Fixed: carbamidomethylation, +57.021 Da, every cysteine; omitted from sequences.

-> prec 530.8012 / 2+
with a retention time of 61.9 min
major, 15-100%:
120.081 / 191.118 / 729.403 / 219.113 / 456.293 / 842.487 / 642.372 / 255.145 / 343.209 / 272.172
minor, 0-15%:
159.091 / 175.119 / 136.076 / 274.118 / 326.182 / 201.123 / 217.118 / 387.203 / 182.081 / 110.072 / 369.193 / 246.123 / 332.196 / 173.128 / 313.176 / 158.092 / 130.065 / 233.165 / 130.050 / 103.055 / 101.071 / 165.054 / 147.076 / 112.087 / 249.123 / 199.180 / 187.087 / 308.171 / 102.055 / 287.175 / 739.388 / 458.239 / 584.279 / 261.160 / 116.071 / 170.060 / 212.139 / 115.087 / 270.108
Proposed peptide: AFLSWIAPR (99%)
Chemical formula: C52H77N13O11 | Theoretical neutral mass: 1059.5866 Da | Intensity explained: 87% | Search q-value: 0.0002 | Measured neutral mass: 1059.588 Da
Interpreted peaks:
175.119	y1
272.172	y2
343.209	y3
456.293	y4
642.372	y5
729.403	y6
842.487	y7
219.113	b2
332.196	b3
158.092	y1-NH3
255.145	y2-NH3
326.182	y3-NH3
313.176	y5-NH3 2+
191.118	a2
173.128	internal LS-CO
201.123	internal LS
233.165	internal FL-CO
246.123	internal SW-CO
261.160	internal FL
274.118	internal SW
369.193	internal LSW-H2O
387.203	internal LSW
458.239	internal SWIA
112.087	R-NH3 immonium
120.081	F immonium
159.091	W immonium

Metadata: Species of origin: Synechococcus elongatus PCC 7942 = FACHB-805. Isolated thylakoid membranes digested in-solution with trypsin (Rapigest, ammonium bicarbonate), C18 StageTip desalting; nanoLC-MS/MS on a Q Exactive in data-dependent top-10 mode; label-free quantification in Progenesis QI. Recorded for this sample: strain: PCC 7942; material: isolated thylakoid membranes; genotype: wild type; medium: BG11; treatment: growth light (40 µmol photons m-2 s-1); time: 14 days. Cleavage enzyme: trypsin. Mass spectrometer used: Q Exactive.